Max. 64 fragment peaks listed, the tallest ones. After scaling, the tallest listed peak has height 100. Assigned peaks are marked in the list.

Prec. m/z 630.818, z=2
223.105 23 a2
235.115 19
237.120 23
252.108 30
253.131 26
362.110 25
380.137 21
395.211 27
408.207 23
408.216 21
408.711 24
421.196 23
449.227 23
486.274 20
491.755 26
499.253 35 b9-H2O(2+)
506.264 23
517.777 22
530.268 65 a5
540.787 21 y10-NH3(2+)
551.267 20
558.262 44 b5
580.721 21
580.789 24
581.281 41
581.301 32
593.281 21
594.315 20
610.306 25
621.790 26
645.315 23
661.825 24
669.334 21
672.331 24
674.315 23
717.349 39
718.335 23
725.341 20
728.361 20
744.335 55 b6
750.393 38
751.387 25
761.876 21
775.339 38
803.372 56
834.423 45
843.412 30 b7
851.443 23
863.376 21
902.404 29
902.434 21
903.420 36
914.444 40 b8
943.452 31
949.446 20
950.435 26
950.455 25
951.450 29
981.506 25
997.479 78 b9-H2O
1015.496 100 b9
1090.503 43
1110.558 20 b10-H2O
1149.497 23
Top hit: YSAVHWVATLN, probability 0.98
Mods: none
Calculated monoisotopic mass: 1259.6299 Da
Matched intensity: 27%
Backbone bonds with an ion: 5 of 10
Protein: Mitochondrial import receptor subunit TOM40B (TOMM40L, Q969M1)
Location: 201-211
Protein's organism: Homo sapiens
Precursor neutral mass: 1259.621 Da

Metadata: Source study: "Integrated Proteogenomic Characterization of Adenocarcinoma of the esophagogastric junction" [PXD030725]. Derived from Homo sapiens. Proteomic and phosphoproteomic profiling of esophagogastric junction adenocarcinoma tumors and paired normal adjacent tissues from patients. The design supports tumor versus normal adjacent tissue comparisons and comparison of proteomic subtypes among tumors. Conditions of this sample: material: esophagogastric junction tissue. The digestion used trypsin. The data come from autoflex.